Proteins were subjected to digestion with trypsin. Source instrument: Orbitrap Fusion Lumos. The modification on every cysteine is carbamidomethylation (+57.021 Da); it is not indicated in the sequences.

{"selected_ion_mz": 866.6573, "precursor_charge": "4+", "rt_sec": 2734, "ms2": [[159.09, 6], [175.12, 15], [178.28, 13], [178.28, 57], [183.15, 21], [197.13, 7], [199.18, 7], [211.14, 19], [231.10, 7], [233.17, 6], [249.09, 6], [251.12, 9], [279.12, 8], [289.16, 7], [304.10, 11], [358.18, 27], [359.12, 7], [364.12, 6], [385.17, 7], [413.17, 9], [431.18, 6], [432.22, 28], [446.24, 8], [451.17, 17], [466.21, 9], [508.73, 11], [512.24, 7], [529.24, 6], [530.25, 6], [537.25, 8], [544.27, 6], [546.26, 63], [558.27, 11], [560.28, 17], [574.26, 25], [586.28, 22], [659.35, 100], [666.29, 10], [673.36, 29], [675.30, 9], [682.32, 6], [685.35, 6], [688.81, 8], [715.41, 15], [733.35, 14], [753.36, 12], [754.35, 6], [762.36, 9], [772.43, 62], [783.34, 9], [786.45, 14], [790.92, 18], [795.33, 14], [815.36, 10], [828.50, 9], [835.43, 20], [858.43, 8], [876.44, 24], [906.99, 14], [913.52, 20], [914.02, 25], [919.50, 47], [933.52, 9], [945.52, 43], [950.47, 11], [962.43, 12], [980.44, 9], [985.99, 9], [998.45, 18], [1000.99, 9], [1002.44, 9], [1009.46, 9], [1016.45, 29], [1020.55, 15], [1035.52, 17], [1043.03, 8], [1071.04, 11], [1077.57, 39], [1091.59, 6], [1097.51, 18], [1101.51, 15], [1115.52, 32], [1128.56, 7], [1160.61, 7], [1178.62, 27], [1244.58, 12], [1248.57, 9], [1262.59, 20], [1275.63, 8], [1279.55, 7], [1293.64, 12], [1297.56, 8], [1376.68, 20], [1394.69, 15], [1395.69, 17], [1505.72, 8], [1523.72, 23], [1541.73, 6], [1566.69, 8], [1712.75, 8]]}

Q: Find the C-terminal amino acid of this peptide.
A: R, that is, arginine.

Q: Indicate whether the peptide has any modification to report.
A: Yes. To report: oxidation on M18.

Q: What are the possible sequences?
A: ETGEVKDQEVFMGDFPIM(ox)TDTGTFIINGAER
Chance of being right: 99%

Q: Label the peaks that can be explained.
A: 175.12: y1, 183.15: int(PI-CO), 211.14: int(PI), 231.10: b2, 249.09: int(M(ox)T), 251.12: int(FM-CO), 279.12: int(FM), 304.10: int(MGD), 358.18: int(PIM(ox)), 364.12: int(M(ox)TD), 432.22: y4, 451.17: int(FMGD), 508.73: b9++, 529.24: y5-NH3, 546.26: y5, 558.27: b10++, 574.26: int(PIM(ox)TD), 659.35: y6, 675.30: int(PIM(ox)TDT), 688.81: b12-NH3++, 762.36: y14-H2O++, 772.43: y7, 783.34: b14++, 876.44: y16++, 919.50: y8, 998.45: b9-H2O, 1016.45: b9, 1020.55: y9, 1077.57: y10, 1097.51: b10-H2O, 1101.51: y20++, 1115.52: b10, 1160.61: y11-H2O, 1178.62: y11, 1244.58: b11-H2O, 1262.59: b11, 1275.63: y12-H2O, 1293.64: y12, 1376.68: y13-H2O, 1394.69: y13, 1395.69: y13 isotope, 1523.72: y14-H2O, 1541.73: y14, 1712.75: b15

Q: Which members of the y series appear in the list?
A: y1, y4, y5, y6, y7, y8, y9, y10, y11, y12, y13, y14, y16 and y20.